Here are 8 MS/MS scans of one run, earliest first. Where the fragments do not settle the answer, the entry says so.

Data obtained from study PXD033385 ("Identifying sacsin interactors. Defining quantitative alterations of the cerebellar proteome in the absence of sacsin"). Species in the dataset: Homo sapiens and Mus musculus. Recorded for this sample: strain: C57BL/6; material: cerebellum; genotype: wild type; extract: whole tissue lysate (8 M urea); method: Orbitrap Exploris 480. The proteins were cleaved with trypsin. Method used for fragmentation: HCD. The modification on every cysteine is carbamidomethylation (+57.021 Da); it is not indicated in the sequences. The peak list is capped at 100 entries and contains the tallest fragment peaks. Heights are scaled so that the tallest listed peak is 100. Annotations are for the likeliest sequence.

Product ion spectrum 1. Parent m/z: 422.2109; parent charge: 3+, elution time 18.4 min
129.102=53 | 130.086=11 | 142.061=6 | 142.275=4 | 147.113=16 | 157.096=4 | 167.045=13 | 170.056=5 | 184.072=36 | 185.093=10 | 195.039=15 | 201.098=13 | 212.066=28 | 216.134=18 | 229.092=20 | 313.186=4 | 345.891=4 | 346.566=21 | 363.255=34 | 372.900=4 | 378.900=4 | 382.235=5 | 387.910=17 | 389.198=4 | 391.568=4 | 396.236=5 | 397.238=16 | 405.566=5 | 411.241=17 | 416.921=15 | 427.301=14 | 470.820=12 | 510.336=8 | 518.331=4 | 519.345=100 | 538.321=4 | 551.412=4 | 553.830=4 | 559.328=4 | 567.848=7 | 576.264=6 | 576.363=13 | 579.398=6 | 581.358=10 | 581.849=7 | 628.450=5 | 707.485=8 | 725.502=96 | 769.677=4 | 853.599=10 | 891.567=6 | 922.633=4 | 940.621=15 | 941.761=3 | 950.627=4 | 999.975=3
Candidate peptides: not identified

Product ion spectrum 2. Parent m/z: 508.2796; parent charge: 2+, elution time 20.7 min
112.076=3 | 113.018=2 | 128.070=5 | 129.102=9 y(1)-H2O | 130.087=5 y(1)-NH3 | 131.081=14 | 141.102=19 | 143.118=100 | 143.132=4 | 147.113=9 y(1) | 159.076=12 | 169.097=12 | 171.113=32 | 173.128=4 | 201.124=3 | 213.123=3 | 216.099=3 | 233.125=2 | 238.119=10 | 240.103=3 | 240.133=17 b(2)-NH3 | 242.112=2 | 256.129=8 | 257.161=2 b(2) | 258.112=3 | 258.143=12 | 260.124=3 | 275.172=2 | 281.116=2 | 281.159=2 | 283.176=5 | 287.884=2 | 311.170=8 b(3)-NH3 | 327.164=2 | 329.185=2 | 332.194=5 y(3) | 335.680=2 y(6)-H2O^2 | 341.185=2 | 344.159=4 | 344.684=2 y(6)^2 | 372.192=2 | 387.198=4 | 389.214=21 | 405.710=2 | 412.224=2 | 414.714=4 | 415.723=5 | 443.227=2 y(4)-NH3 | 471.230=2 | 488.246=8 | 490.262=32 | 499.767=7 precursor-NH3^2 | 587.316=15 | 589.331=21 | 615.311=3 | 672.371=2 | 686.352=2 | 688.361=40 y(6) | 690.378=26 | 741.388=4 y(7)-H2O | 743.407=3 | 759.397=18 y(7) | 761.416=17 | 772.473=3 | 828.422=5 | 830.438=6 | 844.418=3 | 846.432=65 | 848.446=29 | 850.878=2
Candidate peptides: {"KQALDQANK": "40%"}

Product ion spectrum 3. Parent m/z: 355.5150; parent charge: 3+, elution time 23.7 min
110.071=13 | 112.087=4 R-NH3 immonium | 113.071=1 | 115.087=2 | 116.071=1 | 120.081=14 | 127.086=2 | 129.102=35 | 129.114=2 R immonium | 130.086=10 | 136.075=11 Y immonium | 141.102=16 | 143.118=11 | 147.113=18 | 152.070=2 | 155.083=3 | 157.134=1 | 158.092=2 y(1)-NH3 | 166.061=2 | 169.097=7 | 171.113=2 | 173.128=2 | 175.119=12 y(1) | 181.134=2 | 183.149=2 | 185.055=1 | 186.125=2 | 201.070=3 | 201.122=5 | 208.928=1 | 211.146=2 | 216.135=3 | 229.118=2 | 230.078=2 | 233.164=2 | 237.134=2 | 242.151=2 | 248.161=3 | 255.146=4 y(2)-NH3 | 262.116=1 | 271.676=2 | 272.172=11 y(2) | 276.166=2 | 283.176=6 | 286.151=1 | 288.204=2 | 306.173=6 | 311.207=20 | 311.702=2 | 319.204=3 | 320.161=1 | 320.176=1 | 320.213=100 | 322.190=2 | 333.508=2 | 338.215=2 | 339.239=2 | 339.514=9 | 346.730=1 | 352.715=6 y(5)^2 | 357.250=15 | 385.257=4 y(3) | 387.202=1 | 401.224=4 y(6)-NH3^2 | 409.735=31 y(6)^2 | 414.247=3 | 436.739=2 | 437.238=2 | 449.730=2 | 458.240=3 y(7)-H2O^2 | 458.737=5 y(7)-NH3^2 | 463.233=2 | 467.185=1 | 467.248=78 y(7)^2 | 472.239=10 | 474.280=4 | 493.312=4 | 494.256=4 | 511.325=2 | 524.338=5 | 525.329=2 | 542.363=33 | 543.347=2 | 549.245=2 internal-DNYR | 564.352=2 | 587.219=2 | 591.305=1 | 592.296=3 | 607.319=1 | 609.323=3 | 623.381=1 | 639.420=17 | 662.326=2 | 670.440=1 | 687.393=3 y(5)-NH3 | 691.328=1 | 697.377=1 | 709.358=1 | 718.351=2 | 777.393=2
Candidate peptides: {"MDNYRIPR": "95%"}
Calculated mass: 1063.5233 Da; Error: -0.1 ppm; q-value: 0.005

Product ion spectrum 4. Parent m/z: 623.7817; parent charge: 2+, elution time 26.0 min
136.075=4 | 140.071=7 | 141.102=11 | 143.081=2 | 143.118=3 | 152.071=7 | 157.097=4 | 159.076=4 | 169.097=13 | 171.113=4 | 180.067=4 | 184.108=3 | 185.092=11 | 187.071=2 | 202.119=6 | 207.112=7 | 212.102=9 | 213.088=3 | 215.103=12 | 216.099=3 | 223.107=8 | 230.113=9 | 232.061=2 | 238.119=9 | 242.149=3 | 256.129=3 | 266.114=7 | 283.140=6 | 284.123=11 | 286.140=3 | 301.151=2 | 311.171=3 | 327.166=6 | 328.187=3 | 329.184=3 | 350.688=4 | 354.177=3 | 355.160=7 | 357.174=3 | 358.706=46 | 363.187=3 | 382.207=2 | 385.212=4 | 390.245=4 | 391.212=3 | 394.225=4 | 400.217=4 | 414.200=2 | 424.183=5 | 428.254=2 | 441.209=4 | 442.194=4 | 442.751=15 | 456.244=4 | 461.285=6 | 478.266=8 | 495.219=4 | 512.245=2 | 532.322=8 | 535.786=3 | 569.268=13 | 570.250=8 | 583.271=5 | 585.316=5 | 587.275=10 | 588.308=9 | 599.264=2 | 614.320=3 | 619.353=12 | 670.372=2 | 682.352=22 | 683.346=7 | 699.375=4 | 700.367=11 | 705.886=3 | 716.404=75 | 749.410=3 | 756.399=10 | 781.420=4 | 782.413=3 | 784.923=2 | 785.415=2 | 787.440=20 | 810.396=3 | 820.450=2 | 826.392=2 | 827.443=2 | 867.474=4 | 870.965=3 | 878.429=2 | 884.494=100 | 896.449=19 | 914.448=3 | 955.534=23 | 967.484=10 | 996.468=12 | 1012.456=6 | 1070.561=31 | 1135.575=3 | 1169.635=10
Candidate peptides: unknown
A peptide near this m/z would explain some peaks: QTAASAGLVDAPAPSAASRK, charge 3, m/z 623.67; its peaks: b(2) at 230.113 | b(3) at 301.151 | y(3) at 390.245 | y(4) at 461.285 | y(5) at 532.322 | b(7) at 587.275 | y(6) at 619.353 | b(8) at 700.367 | y(7) at 716.404 | y(8) at 787.440 | y(9) at 884.494 | y(10) at 955.534 | y(11) at 1070.561

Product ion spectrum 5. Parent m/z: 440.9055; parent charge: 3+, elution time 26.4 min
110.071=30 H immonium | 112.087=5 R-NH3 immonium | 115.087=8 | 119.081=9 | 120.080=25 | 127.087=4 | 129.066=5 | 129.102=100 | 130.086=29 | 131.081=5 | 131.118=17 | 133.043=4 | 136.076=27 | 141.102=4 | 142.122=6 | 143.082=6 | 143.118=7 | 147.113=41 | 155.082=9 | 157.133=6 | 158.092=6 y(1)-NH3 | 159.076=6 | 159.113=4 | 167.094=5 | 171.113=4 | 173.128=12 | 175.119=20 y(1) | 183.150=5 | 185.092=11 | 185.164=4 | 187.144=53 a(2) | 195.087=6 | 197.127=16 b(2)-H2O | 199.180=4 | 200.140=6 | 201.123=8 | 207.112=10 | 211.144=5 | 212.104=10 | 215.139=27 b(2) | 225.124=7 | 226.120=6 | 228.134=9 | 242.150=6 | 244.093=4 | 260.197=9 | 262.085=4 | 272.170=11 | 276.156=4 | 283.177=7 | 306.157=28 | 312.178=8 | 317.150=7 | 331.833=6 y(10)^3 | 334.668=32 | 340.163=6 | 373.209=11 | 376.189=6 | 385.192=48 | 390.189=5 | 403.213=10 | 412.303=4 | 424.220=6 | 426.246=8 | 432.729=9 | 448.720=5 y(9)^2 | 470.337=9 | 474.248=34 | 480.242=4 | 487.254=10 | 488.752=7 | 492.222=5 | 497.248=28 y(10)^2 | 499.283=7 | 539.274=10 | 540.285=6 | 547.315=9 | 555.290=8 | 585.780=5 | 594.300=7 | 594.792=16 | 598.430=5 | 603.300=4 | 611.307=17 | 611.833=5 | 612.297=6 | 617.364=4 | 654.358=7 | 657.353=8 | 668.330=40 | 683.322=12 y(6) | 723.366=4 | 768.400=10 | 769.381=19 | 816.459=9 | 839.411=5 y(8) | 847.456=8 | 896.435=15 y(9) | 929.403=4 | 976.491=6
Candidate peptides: {"TILPGGVADQHGR": "70%"}

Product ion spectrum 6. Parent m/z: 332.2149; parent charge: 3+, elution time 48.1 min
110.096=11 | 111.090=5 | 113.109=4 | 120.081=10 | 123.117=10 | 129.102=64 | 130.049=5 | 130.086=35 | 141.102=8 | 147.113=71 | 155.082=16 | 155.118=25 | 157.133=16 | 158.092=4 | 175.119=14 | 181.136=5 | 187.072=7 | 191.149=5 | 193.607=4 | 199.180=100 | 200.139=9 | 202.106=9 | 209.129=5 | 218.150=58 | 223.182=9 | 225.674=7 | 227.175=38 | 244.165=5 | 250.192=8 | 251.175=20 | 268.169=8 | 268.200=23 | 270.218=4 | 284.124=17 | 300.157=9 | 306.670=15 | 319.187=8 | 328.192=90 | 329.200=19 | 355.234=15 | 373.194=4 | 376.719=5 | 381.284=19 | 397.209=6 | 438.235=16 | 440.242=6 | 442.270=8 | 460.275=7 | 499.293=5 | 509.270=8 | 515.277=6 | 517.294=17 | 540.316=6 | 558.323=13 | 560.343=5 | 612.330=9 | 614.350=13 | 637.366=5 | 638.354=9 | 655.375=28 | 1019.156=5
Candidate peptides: not identified

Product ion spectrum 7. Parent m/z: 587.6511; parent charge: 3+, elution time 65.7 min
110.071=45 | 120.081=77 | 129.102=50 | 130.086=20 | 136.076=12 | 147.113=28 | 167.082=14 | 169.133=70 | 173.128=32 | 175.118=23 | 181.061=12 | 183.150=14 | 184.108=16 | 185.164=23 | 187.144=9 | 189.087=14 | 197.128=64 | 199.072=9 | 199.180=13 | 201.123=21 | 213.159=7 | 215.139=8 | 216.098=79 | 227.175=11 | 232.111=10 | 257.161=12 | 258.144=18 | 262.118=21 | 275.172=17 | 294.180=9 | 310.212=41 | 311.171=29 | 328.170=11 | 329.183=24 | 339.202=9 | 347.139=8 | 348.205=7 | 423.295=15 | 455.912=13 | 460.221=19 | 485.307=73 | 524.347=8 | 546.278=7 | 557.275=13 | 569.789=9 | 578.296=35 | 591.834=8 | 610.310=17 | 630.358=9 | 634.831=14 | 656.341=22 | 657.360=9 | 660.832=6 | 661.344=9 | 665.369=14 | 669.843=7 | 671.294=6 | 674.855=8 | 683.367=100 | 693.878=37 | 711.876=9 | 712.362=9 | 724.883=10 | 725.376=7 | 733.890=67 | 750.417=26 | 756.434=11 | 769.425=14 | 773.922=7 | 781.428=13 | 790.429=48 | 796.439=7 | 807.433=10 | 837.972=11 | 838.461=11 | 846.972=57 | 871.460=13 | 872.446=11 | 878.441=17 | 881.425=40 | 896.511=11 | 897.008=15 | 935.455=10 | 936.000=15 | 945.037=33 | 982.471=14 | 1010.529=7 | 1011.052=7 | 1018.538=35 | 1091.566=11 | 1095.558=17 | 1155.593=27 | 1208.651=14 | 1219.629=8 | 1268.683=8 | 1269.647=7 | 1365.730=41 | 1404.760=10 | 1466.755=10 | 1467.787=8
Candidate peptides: unassigned

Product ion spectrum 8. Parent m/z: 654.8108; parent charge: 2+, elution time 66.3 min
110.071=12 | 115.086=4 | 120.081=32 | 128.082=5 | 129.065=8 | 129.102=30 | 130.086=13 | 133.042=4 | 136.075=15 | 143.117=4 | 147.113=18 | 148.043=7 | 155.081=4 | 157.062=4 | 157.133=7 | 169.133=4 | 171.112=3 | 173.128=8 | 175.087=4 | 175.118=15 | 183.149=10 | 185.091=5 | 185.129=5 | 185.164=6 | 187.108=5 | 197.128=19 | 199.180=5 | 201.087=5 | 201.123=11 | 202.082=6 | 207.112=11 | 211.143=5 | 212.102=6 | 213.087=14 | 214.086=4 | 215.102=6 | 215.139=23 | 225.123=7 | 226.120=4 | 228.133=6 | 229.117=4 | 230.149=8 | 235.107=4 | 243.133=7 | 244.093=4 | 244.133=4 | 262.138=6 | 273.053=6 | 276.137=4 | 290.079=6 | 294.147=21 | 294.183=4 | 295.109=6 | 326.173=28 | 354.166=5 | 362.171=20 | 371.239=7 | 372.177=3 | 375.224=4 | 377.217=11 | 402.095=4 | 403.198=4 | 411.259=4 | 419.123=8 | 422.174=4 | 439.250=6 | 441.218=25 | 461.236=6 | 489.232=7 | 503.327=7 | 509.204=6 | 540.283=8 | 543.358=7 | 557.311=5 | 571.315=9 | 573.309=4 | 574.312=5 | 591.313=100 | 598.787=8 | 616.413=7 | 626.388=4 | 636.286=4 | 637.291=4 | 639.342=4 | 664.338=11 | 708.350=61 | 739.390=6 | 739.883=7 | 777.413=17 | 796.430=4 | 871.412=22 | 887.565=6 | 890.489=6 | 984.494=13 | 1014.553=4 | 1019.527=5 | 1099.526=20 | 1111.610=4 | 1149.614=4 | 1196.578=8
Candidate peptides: unidentified